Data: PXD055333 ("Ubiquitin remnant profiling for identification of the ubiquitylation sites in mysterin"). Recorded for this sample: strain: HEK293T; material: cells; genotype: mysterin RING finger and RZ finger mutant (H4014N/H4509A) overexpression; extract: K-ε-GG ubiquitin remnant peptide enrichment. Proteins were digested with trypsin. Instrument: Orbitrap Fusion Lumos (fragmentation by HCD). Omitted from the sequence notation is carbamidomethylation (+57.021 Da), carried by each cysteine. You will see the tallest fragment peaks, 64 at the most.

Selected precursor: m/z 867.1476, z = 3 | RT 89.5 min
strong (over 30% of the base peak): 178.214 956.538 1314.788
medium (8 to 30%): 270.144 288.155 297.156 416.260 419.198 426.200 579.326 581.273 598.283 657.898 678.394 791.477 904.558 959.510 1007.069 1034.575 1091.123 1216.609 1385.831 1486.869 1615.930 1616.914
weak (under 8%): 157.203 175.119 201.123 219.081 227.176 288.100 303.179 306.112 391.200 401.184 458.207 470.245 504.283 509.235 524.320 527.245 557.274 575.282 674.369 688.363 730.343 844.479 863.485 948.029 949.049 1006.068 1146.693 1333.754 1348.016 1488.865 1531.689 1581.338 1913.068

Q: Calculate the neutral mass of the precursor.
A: 2598.421 Da [(m/z − 1.00728) × 3].

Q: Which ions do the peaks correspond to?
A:
y(1)+ 175.119
y(2)+ 303.179
y(3)+ 416.260
y(4)+ 579.326
y(5)+ 678.394
y(6)+ 791.477
y(7)+ 904.558
y(8)+ 1146.693
y(10)+ 1314.788
y(10)++ 657.898
y(11)+ 1385.831
y(12)+ 1486.869
y(13)+ 1615.930
y(16)++ 956.538
y(17)++ 1006.068
y(18)++ 1034.575
y(19)++ 1091.123
b(2)+ 201.123
b(3)+ 288.155
b(4)+ 419.198
b(7)+ 688.363
y(14)-H2O++ 863.485
y(16)-NH3++ 948.029
b(3)-H2O+ 270.144
b(4)-H2O+ 401.184
a(4)+ 391.200
internal SM 219.081
internal LI 227.176
internal SSM-H2O 288.100
internal PAQ 297.156
internal SSM 306.112
internal PAQE 426.200
internal VYLQ 504.283
internal PAK(+114.04)L 524.320
internal PAQET 527.245
internal PAQETA 598.283

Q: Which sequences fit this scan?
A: LSSMLGVPAQETAPAK(+114.04)LIVYLQR
Confidence: near certain

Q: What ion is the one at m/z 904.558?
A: m/z 904.558 is y(7)+: the last 7 residues (LIVYLQR), charge 1+.